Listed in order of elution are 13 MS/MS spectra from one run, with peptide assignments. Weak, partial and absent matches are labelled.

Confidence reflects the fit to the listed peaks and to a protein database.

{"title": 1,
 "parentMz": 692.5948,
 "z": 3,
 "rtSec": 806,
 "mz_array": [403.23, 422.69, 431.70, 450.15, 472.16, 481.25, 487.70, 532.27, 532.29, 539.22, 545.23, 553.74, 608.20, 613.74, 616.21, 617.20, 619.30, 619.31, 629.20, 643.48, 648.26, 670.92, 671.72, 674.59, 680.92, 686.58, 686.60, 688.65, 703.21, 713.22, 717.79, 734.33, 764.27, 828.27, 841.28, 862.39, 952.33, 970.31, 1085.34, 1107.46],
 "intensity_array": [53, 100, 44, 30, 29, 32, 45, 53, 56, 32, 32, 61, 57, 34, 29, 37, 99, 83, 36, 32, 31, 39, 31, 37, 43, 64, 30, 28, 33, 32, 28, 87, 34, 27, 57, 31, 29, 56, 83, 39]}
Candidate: RGDSES[Phospho]EEDEQDSEEVR
Probability correct: 0.90
Lower-ranked matches: RGDS[Phospho]ESEEDEQDSEEVR (0.05)
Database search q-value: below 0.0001 | From protein: Splicing factor C9orf78 (C9orf78, Q9NZ63) | Residues the ladder does not order: R1-E5, S6-E7, E15-R17
Assignments for the leading candidate: 422.69 is y7-H2O²⁺; 619.30 is y5; 734.33 is y6; 1085.34 is b9; 553.74 is y9²⁺; 841.28 is b7; 970.31 is b8; 403.23 is y3; 532.27 is y4; 487.70 is y8-NH3²⁺; 431.70 is y7²⁺; 545.23 is b5; 671.72 is b11²⁺; 862.39 is y7; 686.60 is parent-H2O³⁺; 828.27 is b14-H2O²⁺

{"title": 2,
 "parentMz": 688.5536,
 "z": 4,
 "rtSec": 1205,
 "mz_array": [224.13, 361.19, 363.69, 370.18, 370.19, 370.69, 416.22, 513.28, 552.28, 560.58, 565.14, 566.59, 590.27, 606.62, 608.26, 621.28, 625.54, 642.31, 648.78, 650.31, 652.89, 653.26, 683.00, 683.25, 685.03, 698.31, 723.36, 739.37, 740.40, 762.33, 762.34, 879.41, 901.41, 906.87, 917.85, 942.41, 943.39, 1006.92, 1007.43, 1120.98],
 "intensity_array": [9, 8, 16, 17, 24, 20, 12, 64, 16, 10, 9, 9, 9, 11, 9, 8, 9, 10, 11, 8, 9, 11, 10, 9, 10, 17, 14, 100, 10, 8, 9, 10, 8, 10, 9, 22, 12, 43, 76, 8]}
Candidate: RREEGPPPPS[Phospho]PDGASSDAEPEPPSGR
Probability correct: 0.85
Lower-ranked matches: none close
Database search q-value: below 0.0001 | From protein: Structural maintenance of chromosomes protein 4 (SMC4, Q9NTJ3) | Residues the ladder does not order: R1-D12, G13-A14, P23-R26
Assignments: 739.37 is y7; 1007.43 is b19²⁺ 13C; 513.28 is y5; 1006.92 is b19²⁺; 370.19 is y7²⁺; 942.41 is b18²⁺; 698.31 is b12²⁺; 416.22 is y4; 906.87 is b17²⁺; 642.31 is y6; 566.59 is b16³⁺; 361.19 is y7-H2O²⁺; 762.33 is b14²⁺

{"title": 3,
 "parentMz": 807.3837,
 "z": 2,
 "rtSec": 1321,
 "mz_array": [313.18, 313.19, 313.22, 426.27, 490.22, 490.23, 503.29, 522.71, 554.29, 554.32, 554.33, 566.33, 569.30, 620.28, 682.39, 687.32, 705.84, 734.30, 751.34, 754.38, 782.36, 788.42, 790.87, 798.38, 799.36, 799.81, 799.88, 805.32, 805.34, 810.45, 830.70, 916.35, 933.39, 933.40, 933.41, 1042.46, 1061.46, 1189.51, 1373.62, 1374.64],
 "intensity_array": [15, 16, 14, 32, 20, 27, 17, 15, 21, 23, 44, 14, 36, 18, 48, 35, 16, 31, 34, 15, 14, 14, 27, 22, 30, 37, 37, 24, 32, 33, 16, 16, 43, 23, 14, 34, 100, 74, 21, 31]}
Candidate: VNGTTVSS[Phospho]PSTSLQR
Probability correct: 0.35
Lower-ranked matches: VNGTTVS[Phospho]SPSTSLQR (0.25)
Assignments for the leading candidate: 1042.46 is y9; 798.38 is parent-H2O²⁺; 554.29 is b6-H2O; 503.29 is y4; 788.42 is y7
Probably mixed in: IQALQQQADEAEDR/2 at m/z 807.89, with 313.19 is b3; 426.27 is b4; 490.23 is y4; 554.33 is b5; 682.39 is b6; 734.30 is y6; 805.34 is y7; 810.45 is b7; 933.39 is y8; 1061.46 is y9; 1189.51 is y10

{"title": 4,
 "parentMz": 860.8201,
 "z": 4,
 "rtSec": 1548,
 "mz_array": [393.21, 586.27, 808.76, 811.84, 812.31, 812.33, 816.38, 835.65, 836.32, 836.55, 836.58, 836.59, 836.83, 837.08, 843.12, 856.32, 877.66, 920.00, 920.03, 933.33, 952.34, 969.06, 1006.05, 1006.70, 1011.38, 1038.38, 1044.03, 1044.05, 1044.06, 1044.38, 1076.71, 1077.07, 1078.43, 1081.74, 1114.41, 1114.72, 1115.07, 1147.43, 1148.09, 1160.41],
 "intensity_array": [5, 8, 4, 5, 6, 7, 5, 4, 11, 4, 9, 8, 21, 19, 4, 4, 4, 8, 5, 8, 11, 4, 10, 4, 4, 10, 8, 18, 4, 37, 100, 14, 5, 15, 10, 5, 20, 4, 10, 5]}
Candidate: VLDEEGS[Phospho]EREFDEDSDEKEEEEDTY[Phospho]EK
Probability correct: 0.20
Lower-ranked matches: VLDEEGSEREFDEDS[Phospho]DEKEEEEDTY[Phospho]EK (0.20); VLDEEGSEREFDEDSDEKEEEEDT[Phospho]Y[Phospho]EK (0.20); VLDEEGS[Phospho]EREFDEDSDEKEEEEDT[Phospho]YEK (0.15)
Assignments for the leading candidate: 1076.71 is y25³⁺; 836.83 is parent-H3PO4⁴⁺ 13C2; 837.08 is parent-H3PO4⁴⁺ 13C3; 952.34 is y22³⁺; 836.32 is parent-H3PO4⁴⁺; 1038.38 is y24³⁺; 1114.41 is y26³⁺; 836.58 is parent-H3PO4⁴⁺ 13C; 933.33 is y21³⁺; 586.27 is b5; 812.31 is y12²⁺; 856.32 is parent-H2O⁴⁺; 1147.43 is parent³⁺; 877.66 is y20³⁺

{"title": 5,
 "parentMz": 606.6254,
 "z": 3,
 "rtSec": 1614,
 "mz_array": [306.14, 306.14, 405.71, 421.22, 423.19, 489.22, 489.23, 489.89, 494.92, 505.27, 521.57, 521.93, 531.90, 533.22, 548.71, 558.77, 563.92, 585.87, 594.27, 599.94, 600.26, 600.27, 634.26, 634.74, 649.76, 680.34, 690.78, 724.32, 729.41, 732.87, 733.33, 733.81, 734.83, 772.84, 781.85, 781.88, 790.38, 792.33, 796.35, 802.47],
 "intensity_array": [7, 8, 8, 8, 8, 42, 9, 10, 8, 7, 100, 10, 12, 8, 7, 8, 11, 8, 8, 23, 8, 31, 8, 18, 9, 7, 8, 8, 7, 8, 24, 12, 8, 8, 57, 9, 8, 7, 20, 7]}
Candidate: AAIPPPVY[Phospho]EEQDRPR
Probability correct: 0.60
Lower-ranked matches: none close
Assignments: 521.57 is y12³⁺; 781.85 is y12²⁺; 733.33 is y11²⁺; 724.32 is y11-H2O²⁺; 772.84 is y12-H2O²⁺

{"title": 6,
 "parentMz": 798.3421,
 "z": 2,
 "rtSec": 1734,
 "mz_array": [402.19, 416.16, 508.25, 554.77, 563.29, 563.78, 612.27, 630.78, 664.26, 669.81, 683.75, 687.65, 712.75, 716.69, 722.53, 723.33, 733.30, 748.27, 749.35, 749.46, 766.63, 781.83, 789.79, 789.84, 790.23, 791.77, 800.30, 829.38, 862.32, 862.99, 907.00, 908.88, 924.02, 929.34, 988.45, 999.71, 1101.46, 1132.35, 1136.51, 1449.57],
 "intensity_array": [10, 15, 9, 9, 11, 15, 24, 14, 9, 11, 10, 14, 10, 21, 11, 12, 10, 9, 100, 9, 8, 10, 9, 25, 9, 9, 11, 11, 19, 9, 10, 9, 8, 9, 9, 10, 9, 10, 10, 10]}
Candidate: [Gln->pyro-Glu]-QNFSSQS[Phospho]LEHVEK
Probability correct: 0.55
Lower-ranked matches: [Gln->pyro-Glu]-QNFSS[Phospho]QSLEHVEK (0.25); [Gln->pyro-Glu]-QNFS[Phospho]SQSLEHVEK (0.05)
From protein: DNA excision repair protein ERCC-6-like (ERCC6L, Q2NKX8)
Assignments for the leading candidate: 749.35 is parent-H3PO4²⁺; 789.84 is parent-NH3²⁺; 612.27 is y10²⁺; 563.29 is y10-H3PO4²⁺; 1449.57 is b12; 1136.51 is y9

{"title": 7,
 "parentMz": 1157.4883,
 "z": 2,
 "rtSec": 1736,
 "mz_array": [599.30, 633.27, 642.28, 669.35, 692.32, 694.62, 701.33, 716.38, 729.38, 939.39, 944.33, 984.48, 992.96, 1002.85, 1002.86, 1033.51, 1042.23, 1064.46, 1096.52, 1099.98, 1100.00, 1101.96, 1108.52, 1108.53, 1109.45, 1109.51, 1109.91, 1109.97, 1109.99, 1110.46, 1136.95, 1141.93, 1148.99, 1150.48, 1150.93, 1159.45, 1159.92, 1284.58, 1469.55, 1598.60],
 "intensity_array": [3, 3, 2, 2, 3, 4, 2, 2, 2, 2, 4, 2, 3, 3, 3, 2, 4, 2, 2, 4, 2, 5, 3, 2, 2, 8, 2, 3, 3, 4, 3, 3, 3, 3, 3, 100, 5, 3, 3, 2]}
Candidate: VSITSEVESTSNS[Phospho]PSSS[Phospho]SLQK
Probability correct: 0.20
Lower-ranked matches: VSITSEVESTSNS[Phospho]PSSSS[Phospho]LQK (0.20); VSITSEVESTSNS[Phospho]PSS[Phospho]SSLQK (0.05); VSITSEVESTSNS[Phospho]PS[Phospho]SSSLQK (0.05)
Assignments for the leading candidate: 1108.52 is parent-H3PO4²⁺; 599.30 is b6-H2O; 1148.99 is parent-NH3²⁺; 1469.55 is y13; 716.38 is b7; 1033.51 is b10; 1598.60 is y14; 642.28 is y5; 1064.46 is y19²⁺

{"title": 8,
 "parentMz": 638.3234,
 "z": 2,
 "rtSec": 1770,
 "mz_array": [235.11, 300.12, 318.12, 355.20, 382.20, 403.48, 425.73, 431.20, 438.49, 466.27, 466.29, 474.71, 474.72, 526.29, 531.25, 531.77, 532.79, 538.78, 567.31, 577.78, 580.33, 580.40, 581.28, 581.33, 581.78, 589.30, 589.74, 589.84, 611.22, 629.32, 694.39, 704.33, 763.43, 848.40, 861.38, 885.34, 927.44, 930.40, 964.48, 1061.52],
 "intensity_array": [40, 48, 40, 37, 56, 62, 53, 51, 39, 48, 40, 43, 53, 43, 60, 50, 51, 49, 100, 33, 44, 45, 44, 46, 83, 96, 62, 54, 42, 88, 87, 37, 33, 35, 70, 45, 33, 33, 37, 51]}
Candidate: LTISS[Phospho]PLEAHK
Probability correct: 0.90
Lower-ranked matches: LTIS[Phospho]SPLEAHK (0.05)
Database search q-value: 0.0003 | From protein: Splicing factor 3B subunit 3 (SF3B3, Q15393) | Residues the ladder does not order: P6-E8, A9-K11
Assignments for the leading candidate: 629.32 is parent-H2O²⁺; 694.39 is y6; 581.78 is y10²⁺; 861.38 is y7; 531.25 is y9²⁺; 382.20 is y7-H3PO4²⁺; 474.72 is y8²⁺; 425.73 is y8-H3PO4²⁺; 431.20 is y7²⁺; 532.79 is y10-H3PO4²⁺; 1061.52 is y9; 581.33 is b6-H3PO4; 355.20 is y3; 930.40 is y8-H2O

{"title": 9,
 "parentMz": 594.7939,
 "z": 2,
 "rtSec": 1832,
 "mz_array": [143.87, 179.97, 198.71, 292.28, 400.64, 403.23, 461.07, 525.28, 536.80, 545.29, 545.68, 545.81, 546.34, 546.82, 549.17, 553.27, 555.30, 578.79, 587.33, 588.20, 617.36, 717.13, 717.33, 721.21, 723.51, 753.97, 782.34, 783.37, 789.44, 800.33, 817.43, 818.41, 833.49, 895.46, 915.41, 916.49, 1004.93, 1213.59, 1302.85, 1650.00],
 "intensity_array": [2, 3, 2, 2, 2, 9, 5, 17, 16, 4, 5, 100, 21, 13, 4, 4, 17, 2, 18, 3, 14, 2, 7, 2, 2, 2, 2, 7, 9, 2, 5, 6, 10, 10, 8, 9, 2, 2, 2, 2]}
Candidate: RTFS[Phospho]LTEVR
Probability correct: 0.80
Lower-ranked matches: RT[Phospho]FSLTEVR (0.15)
From protein: Chromosome-associated kinesin KIF4A (KIF4A, O95239)
Assignments for the leading candidate: 545.81 is parent-H3PO4²⁺; 587.33 is b5-H3PO4; 617.36 is y5; 403.23 is y3; 916.49 is b8-H3PO4; 915.41 is b7; 817.43 is b7-H3PO4

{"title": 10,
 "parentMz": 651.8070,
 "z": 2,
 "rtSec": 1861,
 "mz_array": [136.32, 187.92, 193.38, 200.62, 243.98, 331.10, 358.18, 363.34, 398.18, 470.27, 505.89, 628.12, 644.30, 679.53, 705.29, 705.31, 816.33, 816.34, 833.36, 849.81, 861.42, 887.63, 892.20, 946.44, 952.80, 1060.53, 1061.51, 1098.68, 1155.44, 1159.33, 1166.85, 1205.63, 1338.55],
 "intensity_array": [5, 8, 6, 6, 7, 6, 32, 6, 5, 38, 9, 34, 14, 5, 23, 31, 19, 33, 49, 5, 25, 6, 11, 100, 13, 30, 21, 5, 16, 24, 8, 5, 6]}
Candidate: NEIIQSY[Phospho]LSR
Probability correct: 0.85
Lower-ranked matches: none close
From protein: Mediator of RNA polymerase II transcription subunit 26 (MED26, O95402) | Residues the ladder does not order: N1-I3, S6-R10
Assignments: 946.44 is y7; 833.36 is y6; 470.27 is b4; 705.29 is y5; 816.33 is y6-NH3

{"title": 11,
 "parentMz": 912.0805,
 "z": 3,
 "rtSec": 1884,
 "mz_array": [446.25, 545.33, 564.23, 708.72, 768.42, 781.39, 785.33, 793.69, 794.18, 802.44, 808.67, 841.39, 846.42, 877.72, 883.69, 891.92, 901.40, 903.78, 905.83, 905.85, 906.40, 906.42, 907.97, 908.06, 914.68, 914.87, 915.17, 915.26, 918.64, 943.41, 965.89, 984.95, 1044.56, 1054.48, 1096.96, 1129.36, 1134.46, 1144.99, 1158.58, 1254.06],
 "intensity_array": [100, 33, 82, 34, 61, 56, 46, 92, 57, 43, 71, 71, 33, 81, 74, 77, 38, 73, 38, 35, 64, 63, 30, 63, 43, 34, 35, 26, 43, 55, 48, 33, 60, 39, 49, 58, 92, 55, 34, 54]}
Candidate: NLEEGHSSTVAAHY[Phospho]NELQEVGLEK
Probability correct: 0.80
Lower-ranked matches: NLEEGHS[Phospho]STVAAHYNELQEVGLEK (0.05)
From protein: mRNA cap guanine-N(7) methyltransferase (RNMT, O43148)
Assignments for the leading candidate: 446.25 is y4; 906.40 is parent-NH3³⁺; 1044.56 is y9; 1144.99 is b20²⁺; 1254.06 is y22²⁺; 802.44 is y7; 1054.48 is b10; 1158.58 is y10; 545.33 is y5

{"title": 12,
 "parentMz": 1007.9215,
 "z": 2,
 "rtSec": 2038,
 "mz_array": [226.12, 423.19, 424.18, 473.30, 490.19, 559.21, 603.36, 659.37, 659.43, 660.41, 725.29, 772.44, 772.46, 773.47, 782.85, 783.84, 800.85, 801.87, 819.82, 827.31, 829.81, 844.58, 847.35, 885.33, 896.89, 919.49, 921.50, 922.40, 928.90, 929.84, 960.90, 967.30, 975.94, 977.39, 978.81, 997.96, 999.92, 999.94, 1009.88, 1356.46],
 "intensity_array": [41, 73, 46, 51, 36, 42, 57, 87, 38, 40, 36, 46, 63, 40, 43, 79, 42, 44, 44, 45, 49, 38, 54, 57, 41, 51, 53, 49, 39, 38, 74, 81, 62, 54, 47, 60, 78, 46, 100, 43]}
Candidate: TGY[Phospho]ESGEYEM[Oxidation]LGEGLGVK
Probability correct: 0.50
Lower-ranked matches: TGYESGEY[Phospho]EM[Oxidation]LGEGLGVK (0.20); TGYES[Phospho]GEYEM[Oxidation]LGEGLGVK (0.15)
From protein: Dynactin subunit 2 (DCTN2, Q13561)
Assignments for the leading candidate: 659.37 is y7; 967.30 is b8; 772.46 is y8; 473.30 is y5; 919.49 is y9; 1356.46 is b11; 896.89 is y16-CH4SO²⁺; 928.90 is y16²⁺

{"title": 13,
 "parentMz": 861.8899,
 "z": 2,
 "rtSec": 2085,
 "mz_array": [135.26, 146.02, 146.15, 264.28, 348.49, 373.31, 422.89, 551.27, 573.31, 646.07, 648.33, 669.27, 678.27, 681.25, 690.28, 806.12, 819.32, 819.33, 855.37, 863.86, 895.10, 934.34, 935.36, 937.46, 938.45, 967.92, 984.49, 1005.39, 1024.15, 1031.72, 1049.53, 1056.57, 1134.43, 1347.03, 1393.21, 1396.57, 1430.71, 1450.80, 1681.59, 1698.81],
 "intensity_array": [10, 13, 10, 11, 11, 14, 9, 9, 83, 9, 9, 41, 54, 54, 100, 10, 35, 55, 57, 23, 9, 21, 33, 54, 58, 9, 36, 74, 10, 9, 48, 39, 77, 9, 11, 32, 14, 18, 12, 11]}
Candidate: LITFNEADESVNY[Phospho]K
Probability correct: 0.90
Lower-ranked matches: none close
From protein: BTB/POZ domain-containing protein KCTD18 (KCTD18, Q6PI47) | Residues the ladder does not order: L1-N5, S10-K14
Assignments: 690.28 is y5; 1134.43 is y9; 1005.39 is y8; 819.33 is y6; 934.34 is y7

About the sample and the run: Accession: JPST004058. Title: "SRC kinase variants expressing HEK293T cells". The sample was sourced from Homo sapiens. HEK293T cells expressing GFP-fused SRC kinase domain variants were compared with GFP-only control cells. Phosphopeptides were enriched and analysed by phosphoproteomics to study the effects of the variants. Experimental condition: strain: HEK293T; material: cell lysate; extract: TiO2 phosphopeptide enrichment. Protein cleavage by trypsin.